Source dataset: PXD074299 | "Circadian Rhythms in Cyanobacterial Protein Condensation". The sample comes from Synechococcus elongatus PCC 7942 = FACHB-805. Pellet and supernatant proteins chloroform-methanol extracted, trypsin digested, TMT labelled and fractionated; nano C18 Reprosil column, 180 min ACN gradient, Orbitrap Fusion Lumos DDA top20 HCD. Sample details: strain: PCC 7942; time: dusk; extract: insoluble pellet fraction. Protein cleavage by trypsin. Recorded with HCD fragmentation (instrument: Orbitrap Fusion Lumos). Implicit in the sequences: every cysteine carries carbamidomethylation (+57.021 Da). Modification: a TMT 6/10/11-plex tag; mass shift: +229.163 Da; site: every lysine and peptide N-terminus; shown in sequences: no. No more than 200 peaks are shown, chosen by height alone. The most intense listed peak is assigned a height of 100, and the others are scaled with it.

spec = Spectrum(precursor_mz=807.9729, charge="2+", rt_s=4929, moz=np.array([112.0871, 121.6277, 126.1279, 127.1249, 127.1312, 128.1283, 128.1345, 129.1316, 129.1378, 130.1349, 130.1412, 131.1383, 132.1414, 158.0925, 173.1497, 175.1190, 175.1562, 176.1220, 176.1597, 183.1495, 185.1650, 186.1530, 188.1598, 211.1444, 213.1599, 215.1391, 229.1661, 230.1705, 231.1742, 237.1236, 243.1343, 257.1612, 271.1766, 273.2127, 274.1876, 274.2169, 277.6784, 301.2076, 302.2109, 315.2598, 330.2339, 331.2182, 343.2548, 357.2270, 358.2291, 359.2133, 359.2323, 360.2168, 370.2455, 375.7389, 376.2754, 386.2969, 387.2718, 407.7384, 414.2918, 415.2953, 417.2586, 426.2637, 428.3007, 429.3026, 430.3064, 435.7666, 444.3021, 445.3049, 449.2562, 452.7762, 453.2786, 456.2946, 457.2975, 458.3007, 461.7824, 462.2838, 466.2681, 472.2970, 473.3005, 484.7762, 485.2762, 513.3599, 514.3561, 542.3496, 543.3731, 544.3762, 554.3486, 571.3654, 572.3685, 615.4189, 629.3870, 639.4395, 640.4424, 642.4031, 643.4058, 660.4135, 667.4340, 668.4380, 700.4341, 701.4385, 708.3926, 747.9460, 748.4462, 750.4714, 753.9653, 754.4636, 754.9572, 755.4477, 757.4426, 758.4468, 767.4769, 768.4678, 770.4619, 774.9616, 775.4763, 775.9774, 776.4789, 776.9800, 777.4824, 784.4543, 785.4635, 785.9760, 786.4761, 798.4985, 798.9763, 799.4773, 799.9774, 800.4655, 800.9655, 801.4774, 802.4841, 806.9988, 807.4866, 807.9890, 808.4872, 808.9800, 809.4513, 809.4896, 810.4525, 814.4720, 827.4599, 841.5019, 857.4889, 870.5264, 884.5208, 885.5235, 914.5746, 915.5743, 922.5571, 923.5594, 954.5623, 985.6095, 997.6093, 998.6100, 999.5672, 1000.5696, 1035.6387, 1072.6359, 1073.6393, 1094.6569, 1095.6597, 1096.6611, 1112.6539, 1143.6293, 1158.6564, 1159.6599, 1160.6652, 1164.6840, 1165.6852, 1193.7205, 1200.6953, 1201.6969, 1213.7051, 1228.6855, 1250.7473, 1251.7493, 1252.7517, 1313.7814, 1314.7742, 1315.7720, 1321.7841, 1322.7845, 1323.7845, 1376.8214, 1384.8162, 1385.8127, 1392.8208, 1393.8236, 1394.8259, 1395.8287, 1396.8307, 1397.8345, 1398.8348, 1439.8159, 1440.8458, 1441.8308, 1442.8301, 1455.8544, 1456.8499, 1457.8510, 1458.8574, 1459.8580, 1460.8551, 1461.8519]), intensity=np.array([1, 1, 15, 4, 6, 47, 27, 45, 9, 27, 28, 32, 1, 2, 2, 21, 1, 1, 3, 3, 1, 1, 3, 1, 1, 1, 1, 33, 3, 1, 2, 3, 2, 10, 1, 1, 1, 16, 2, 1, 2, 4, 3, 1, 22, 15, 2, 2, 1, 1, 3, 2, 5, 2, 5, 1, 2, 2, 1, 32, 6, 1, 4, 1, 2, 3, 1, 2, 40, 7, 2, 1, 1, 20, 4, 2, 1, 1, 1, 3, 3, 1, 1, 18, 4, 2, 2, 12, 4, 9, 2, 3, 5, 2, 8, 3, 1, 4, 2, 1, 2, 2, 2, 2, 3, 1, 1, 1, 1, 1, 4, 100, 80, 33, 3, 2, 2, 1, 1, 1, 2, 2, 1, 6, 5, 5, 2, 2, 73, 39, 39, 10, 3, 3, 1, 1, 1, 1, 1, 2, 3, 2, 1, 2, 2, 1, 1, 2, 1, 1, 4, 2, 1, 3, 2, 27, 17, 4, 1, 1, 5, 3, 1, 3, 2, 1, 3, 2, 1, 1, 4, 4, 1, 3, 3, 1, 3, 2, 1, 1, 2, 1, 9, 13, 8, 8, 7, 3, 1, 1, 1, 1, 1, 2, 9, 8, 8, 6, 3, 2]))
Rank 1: AGVPIM(+15.99)TALEIVR
Match probability: 0.99
Modified residues: oxidation on M6
Elemental formula: C69[13C]4H128N17[15N]O20S
Monoisotopic mass: 1613.9378 Da
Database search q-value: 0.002
Observed mass: 1613.931 Da
Fragment assignments:
* 175.1190 = y1
* 274.1876 = y2
* 387.2718 = y3
* 700.4341 = y6
* 1158.6564 = y10
* 301.2076 = b1
* 358.2291 = b2
* 457.2975 = b3
* 554.3486 = b4
* 667.4340 = b5
* 814.4720 = b6
* 1228.6855 = b10
* 1440.8458 = b12
* 158.0925 = y1-NH3
* 257.1612 = y2-NH3
* 370.2455 = y3-NH3
* 784.4543 = y7-NH3
* 884.5208 = y8-CH4SO
* 997.6093 = y9-CH4SO
* 1094.6569 = y10-CH4SO
* 1193.7205 = y11-CH4SO
* 1250.7473 = y12-CH4SO
* 750.4714 = b6-CH4SO
* 922.5571 = b8-CH4SO
* 1035.6387 = b9-CH4SO
* 1164.6840 = b10-CH4SO
* 1376.8214 = b12-CH4SO
* 273.2127 = a1
* 330.2339 = a2
* 429.3026 = a3
* 639.4395 = a5
* 786.4761 = a6
* 775.9774 = precursor-CH4SO++
* 798.9763 = precursor-H2O++
* 112.0871 = Imm-R-NH3
* 230.1705 = intact tag
* 126.1279 = reporter ion
* 127.1249 = reporter ion
* 127.1312 = reporter ion
* 128.1283 = reporter ion
* 128.1345 = reporter ion
* 129.1316 = reporter ion
* 129.1378 = reporter ion
* 130.1349 = reporter ion
* 130.1412 = reporter ion
* 131.1383 = reporter ion
* 132.1414 = reporter ion isotope
* 176.1220 = y1 isotope
* 231.1742 = intact tag isotope
* 274.2169 = a1 isotope
* 302.2109 = b1 isotope
* 359.2323 = b2 isotope
* 430.3064 = a3 isotope
* 458.3007 = b3 isotope
* 640.4424 = a5 isotope
* 668.4380 = b5 isotope
* 701.4385 = y6 isotope
* 776.4789 = precursor-CH4SO++ isotope
* 776.9800 = precursor-CH4SO++ 2nd isotope
* 777.4824 = precursor-CH4SO++ 3rd isotope
* 799.4773 = precursor-H2O++ isotope
* 799.9774 = precursor-H2O++ 2nd isotope
* 885.5235 = y8-CH4SO isotope
* 923.5594 = b8-CH4SO isotope
* 998.6100 = y9-CH4SO isotope
* 1095.6597 = y10-CH4SO isotope
* 1096.6611 = y10-CH4SO 2nd isotope
* 1159.6599 = y10 isotope
* 1160.6652 = y10 2nd isotope
* 1165.6852 = b10-CH4SO isotope
* 1251.7493 = y12-CH4SO isotope
* 1252.7517 = y12-CH4SO 2nd isotope
* 1441.8308 = b12 isotope
* 1442.8301 = b12 2nd isotope
Looks chimeric with: ALQSAGLEITLIR/2 at m/z 807.49, with b2 414.2918, b3 542.3496, y5 615.4189, b4 629.3870, b6 757.4426, b7 870.5264, y8 914.5746, y9 985.6095, b8 999.5672, y10 1072.6359, b9 1112.6539, y11 1200.6953, b10 1213.7051, y12 1313.7814